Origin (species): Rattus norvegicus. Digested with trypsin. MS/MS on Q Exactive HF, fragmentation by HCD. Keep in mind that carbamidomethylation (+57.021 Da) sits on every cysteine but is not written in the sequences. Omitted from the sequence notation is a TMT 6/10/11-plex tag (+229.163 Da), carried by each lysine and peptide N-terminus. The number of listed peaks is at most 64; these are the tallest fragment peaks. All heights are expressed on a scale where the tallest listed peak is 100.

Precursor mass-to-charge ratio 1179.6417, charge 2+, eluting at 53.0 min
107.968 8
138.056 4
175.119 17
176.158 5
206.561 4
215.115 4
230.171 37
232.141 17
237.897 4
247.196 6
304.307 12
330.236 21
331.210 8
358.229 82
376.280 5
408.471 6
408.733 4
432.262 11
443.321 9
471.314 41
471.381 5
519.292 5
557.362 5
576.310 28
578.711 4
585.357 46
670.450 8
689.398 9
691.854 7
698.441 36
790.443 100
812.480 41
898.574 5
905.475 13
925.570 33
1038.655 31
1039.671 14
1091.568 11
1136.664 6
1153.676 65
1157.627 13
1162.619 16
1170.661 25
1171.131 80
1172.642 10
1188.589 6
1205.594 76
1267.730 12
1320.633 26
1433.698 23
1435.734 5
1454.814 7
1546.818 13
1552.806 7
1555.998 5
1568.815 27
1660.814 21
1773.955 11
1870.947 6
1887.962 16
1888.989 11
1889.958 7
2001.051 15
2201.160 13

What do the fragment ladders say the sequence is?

Converting the precursor at m/z 1179.6417 (2+) to neutral mass gives 2357.269 Da.

y series | from C-terminus | start H2O + H+ (19.018):
y1 175.119: +156.101 = R
y2 232.141: +57.022 = G
y3 331.210: +99.069 = V
y4 432.262: +101.052 = T
y5 519.292: +87.030 = S
y6 576.310: +57.018 = G
y7 689.398: +113.088 = L/I
y8 790.443: +101.045 = T
y9 905.475: +115.032 = D
y10 1091.568: +186.093 = W
y11 1205.594: +114.026 = N
y12 1320.633: +115.039 = D
y13 1433.698: +113.065 = L/I
y15 1660.814: +227.116 = a gap that may be L/I + N, or Q + V (this step gives no order)
Final y -> MH+: 697.46 = an unassigned stretch

b ions in order from the N-terminus, measured from a proton (1.007):
b1 358.229: +357.222 = Q with the terminal +229.16
b2 471.314: +113.085 = L/I
b3 585.357: +114.043 = N
b4 698.441: +113.084 = L/I
b5 812.480: +114.039 = N
b6 925.570: +113.090 = L/I
b7 1038.655: +113.085 = L/I
b8 1153.676: +115.021 = D
b9 1267.730: +114.054 = N

matched_peptide = QLNLNLLDNWDTLGSTVGR; calculated_mass = 2357.254 Da. Caveat: nothing in these steps tells L from I.

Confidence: confident, 99%
Fragment matches:
175.12 y1
215.12 y2-NH3
230.17 cleaved tag
232.14 y2
330.24 a1
331.21 y3
358.23 b1
432.26 y4
443.32 a2
471.31 b2
519.29 y5
557.36 a3
576.31 y6
585.36 b3
670.45 a4
689.40 y7
698.44 b4
790.44 y8
812.48 b5
905.48 y9
925.57 b6
1038.66 b7
1091.57 y10
1136.66 b8-NH3
1153.68 b8
1171.13 prec-NH3 2+
1205.59 y11
1267.73 b9
1320.63 y12
1433.70 y13
1568.82 b11
1660.81 y15
1870.95 y17-NH3
1887.96 y17
2001.05 y18